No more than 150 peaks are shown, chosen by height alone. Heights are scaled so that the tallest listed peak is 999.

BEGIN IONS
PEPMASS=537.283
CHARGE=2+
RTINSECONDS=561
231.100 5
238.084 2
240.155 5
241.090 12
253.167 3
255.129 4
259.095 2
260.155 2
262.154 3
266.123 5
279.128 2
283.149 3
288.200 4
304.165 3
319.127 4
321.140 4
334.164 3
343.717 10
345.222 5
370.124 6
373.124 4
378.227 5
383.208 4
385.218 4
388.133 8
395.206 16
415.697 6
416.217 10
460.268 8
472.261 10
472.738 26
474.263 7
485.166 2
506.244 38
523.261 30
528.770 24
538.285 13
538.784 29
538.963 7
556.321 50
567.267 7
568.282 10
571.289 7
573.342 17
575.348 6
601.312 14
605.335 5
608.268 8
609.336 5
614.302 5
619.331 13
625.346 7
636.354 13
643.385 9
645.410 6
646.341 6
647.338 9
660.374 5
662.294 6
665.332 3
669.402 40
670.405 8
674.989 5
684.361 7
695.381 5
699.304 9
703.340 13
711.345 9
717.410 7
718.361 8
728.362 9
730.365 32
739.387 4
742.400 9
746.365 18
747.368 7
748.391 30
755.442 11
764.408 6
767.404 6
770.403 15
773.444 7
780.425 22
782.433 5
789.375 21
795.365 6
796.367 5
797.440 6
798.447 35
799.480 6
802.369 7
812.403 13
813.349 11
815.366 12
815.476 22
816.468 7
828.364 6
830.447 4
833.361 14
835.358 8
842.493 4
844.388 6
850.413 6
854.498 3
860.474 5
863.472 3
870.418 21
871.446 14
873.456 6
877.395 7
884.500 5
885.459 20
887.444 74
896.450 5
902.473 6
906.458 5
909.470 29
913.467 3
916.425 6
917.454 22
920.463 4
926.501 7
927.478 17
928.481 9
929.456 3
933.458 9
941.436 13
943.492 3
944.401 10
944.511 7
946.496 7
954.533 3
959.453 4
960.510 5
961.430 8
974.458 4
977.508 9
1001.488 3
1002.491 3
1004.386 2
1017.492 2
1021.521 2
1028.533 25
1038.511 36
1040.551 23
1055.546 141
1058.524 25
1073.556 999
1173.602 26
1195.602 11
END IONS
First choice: EEELLRER, 0.90
Chemical formula: C44H76N14O17 | Theoretical neutral mass: 1072.5513 Da | Explained intensity: 48% | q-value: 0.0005 | Order taken from the database: E7-R8
Assigned peaks: y2 = 304.165, y3 = 460.268, y4 = 573.342, y5++ = 343.717, y6 = 815.476, y7 = 944.511, b2 = 259.095, b3 = 388.133, b5 = 614.302, b6 = 770.403, y4-NH3 = 556.321, y5-NH3 = 669.402, y6-NH3 = 798.447, y7-H2O = 926.501, y7-NH3 = 927.478, b3-H2O = 370.124, a2 = 231.100, p-NH3++ = 528.770, p = 1073.556, y5-NH3 M+1 = 670.405, y7-NH3 M+1 = 928.481

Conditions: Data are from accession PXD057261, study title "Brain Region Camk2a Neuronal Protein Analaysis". Sample origin: Mus musculus. Sample details: extract: BONCAT-labelled protein enrichment (DBCO beads). The proteins underwent trypsin digestion. The data come from timsTOF Pro.